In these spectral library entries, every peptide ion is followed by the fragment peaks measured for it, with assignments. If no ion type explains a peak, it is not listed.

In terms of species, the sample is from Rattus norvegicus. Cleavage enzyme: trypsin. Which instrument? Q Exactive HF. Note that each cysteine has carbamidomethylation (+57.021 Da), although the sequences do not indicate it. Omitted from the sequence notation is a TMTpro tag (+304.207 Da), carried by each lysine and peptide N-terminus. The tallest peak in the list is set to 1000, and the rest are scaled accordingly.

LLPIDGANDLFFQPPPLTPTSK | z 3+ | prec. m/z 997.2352
-----
120.08(147) = imm. F
195.11(34) = int. PP
230.08(29) = int. ND
276.13(31) = int. FQ
326.17(31) = int. PID
358.14(55) = int. DGAN
405.25(37) = int. PPPL
418.30(142) = b1
451.32(45) = y1
506.30(57) = int. PPPLT
531.38(512) = b2
538.35(53) = y2
628.43(66) = b3
713.52(33) = a4
736.45(566) = y4
741.52(313) = b4
837.50(141) = y5
856.55(275) = b5
913.57(213) = b6
984.61(165) = b7
1029.63(30) = y7-H2O
1047.64(225) = y7
1098.65(37) = b8
1126.68(48) = y8-H2O
1144.69(677) = y8
1195.66(50) = b9-H2O
1213.67(456) = b9
1223.73(42) = y9-H2O
1241.74(1000) = y9
1326.76(98) = b10
1473.83(44) = b11
-----
Confidence: 99%